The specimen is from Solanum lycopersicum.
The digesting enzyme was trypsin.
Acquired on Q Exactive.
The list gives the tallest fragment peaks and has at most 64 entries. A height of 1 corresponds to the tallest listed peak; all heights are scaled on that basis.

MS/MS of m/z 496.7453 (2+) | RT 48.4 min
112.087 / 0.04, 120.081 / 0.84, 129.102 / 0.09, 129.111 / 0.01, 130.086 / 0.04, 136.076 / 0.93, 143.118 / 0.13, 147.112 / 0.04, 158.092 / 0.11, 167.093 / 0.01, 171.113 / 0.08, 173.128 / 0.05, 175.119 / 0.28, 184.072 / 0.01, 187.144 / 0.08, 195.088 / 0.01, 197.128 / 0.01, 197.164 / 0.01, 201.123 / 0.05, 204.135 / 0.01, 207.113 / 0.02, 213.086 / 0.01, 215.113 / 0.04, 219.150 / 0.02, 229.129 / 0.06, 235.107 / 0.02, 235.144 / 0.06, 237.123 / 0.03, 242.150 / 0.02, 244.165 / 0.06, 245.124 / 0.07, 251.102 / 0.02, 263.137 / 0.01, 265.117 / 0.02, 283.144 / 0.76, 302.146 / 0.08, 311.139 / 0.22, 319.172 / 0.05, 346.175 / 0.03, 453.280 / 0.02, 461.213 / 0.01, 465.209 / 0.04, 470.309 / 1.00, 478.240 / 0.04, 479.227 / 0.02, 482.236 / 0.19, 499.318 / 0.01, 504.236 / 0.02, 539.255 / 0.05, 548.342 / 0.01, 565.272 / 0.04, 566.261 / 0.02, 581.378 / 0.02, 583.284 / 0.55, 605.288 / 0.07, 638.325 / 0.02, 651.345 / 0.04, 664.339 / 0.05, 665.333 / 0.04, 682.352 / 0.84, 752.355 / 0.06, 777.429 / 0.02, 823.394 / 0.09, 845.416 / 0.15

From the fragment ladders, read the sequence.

The precursor, m/z 496.7453 with charge state 2+, has neutral mass 991.476 Da.

For the y series, read from the C-terminus and start from water plus a proton (19.018):
y1 175.119: +156.101 = R
y3 319.172: +144.053 = perhaps G + S (order unknown)
y4 482.236: +163.064 = Y
y5 583.284: +101.048 = T
y6 682.352: +99.068 = V
y7 845.416: +163.064 = Y
Delta (MH+ - last y): 147.07 = F

Partial sequence: FYVTY{144.053}R.

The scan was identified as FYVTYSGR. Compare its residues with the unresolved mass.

SG weighs 144.053, for the gap of 144.053.
The whole peptide comes to 991.476 Da, against 991.476 measured.

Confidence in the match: confident, 99%
Matched peaks: 136.08 immonium Y | 682.35 y6 | 120.08 immonium F | 283.14 a2 | 583.28 y5 | 175.12 y1 | 311.14 b2 | 482.24 y4 | 845.42 y7 | 158.09 y1-NH3 | 302.15 y3-NH3 | 235.14 int YV-CO | 664.34 y6-H2O | 319.17 y3 | 173.13 int VT-CO | 201.12 int VT | 465.21 y4-NH3 | 215.11 y2-NH3 | 565.27 y5-H2O | 112.09 immonium R-NH3 | 237.12 int TY-CO | 566.26 y5-NH3 | 251.10 int YS | 265.12 int TY | 263.14 int YV
Probable co-eluting peptide: GLAFTEAER, 2+, precursor 497.25. Ions: 171.11 b2 | 242.15 b3 | 605.29 y5 | 752.36 y6 | 823.39 y7